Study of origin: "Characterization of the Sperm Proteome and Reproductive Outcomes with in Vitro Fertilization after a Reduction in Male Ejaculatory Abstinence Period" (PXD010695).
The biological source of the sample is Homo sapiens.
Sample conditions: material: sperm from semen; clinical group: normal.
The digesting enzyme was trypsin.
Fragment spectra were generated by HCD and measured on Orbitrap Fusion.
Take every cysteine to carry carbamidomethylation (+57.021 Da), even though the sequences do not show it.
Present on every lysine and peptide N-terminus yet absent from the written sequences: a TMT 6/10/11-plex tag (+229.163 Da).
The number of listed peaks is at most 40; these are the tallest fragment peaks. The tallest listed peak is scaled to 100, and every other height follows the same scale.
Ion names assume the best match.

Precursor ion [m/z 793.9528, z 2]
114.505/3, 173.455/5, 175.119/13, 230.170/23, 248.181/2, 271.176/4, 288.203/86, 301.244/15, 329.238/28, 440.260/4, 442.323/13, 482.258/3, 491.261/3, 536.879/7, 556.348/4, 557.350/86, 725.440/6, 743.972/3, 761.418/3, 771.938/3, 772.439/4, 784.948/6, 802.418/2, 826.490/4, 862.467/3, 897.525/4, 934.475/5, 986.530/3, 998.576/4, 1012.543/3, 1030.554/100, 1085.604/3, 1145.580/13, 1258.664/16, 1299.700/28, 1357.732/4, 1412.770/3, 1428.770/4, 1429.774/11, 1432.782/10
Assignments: 175.12: y1, 288.20: y2, 761.42: y7, 862.47: y8, 1030.55: y10, 1145.58: y11, 1258.66: y12, 329.24: b1, 442.32: b2, 557.35: b3, 725.44: b5, 826.49: b6, 897.53: b7, 998.58: b8, 1085.60: b9, 1299.70: b11, 271.18: y2-NH3, 1012.54: y10-H2O, 301.24: a1, 784.95: p-H2O^2, 230.17: tag ion
Call: VIDPATATSVDLR (0.99)
Mods: only the fixed ones; Monoisotopic mass: 1585.8878 Da; Precursor error: +2.0 ppm; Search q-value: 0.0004; Protein's organism: Homo sapiens; Residues whose order the peaks leave open: P4-A5, V10-D11